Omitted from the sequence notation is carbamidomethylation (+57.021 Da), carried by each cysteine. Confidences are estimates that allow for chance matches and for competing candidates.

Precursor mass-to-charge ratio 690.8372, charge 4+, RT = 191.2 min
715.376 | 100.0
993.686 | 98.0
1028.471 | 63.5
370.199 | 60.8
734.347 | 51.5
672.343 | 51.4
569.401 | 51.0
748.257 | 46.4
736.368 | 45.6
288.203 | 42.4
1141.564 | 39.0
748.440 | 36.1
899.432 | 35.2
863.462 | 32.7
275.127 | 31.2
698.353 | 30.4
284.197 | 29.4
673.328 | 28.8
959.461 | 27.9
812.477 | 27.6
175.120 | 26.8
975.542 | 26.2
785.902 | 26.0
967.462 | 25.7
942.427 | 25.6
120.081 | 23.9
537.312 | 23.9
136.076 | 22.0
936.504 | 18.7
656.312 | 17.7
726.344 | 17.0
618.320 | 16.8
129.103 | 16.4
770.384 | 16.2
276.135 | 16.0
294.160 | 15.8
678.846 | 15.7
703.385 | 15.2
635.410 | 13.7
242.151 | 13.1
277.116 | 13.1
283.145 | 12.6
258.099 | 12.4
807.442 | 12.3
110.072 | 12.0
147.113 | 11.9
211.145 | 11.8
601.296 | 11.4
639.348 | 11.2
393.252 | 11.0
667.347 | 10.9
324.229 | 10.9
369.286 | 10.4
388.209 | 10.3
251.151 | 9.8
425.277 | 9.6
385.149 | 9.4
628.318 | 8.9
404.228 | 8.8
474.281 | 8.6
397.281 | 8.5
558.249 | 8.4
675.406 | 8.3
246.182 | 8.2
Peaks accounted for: 175.120 is y1; 807.442 is y6; 404.228 is y6^2; 628.318 is y10^2; 678.846 is y11^2; 736.368 is y12^2; 785.902 is y13^2; 675.406 is y5-NH3; 667.347 is b6-H2O; 120.081 is immonium F; 136.076 is immonium Y
Putative IDs:
- EALKNEPNM[+15.9949]FVDTVFSDDRYVVR (90%)
Modified residues: oxidation on M9
Formula: C121H186N32O40S
Calculated mass: 2759.3225 Da
Mass error: -1.0 ppm
Explained intensity: 13%
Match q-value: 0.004
From protein: CRAL-TRIO domain-containing protein C3H8.02 (BN1205_060220, B9PVW9)
Species: Toxoplasma gondii
Precursor neutral mass: 2759.320 Da
Residues whose order the peaks leave open: E1-F10, V14-D17, D18-V22

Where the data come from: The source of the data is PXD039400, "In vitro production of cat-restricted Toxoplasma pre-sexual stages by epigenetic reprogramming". Organisms in this study: Homo sapiens and Toxoplasma gondii RH. The sample: strain: RH AP2XII-1 mAID / AP2XI-2 mAID; material: infected human foreskin fibroblast cells; genotype: AP2XII-1 and AP2XI-2 conditional double knockdown (auxin-inducible degron); treatment: indole-3-acetic acid (AP2 depletion); time: 48 h; medium: DMEM with 10% fetal bovine serum. Protein cleavage by trypsin. The instrument in this experiment was Q Exactive HF.